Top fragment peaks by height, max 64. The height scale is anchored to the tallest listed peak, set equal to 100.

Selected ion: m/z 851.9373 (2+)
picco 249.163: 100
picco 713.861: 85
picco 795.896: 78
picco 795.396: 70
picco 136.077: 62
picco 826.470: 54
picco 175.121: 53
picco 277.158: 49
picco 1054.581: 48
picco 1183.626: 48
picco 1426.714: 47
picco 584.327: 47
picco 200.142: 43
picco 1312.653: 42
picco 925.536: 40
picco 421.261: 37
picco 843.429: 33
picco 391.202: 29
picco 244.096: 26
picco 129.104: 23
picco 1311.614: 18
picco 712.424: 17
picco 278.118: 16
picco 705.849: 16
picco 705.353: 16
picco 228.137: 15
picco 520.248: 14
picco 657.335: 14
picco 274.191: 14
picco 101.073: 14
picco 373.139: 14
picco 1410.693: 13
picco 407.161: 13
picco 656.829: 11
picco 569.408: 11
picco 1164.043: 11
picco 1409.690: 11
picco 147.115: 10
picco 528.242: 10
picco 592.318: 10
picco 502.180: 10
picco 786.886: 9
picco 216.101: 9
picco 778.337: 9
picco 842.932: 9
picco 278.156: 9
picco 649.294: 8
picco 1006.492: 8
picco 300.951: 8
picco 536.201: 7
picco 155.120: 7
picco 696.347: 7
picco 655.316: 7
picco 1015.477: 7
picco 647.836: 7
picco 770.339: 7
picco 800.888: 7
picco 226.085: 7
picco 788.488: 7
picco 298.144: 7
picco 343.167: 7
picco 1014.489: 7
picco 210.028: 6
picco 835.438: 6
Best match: IYNEEEVNKYFVR
P(correct): 99%
Chemical formula: C78H115N19O24
Theoretical neutral mass: 1701.8362 Da
Backbone bonds with an ion: 12 of 12
Stretches of unproven order: none
Interpreted peaks: Imm-Y = 136.08 | y1 = 175.12 | internal-NE-CO = 216.10 | internal-NE-H2O = 226.09 | internal-NE = 244.10 | a2 = 249.16 | y2 = 274.19 | b2 = 277.16 | internal-YN = 278.12 | internal-EVN = 343.17 | internal-NEE = 373.14 | b3 = 391.20 | internal-YNE = 407.16 | y3 = 421.26 | b4 = 520.25 | y4 = 584.33 | y9(2+) = 592.32 | y10-H2O(2+) = 647.84 | b5 = 649.29 | y11-NH3(2+) = 705.35 | y11-NH3(2+) 13C = 705.85 | y5 = 712.42 | y11(2+) = 713.86 | b6 = 778.34 | y12-NH3(2+) = 786.89 | y12(2+) = 795.40 | y12(2+) 13C = 795.90 | y6 = 826.47 | precursor-H2O(2+) = 842.93 | precursor-NH3(2+) = 843.43 | y7 = 925.54 | y8 = 1054.58 | y9 = 1183.63 | y11-NH3 = 1409.69 | y11-NH3 13C = 1410.69 | y11 = 1426.71

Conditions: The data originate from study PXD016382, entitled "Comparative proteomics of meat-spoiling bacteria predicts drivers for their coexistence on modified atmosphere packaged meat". Sample details: material: bacterial cells; medium: meat simulation medium; time: exponential growth phase. The proteins underwent trypsin digestion. Instrument: Q Exactive HF-X (fragmentation by HCD).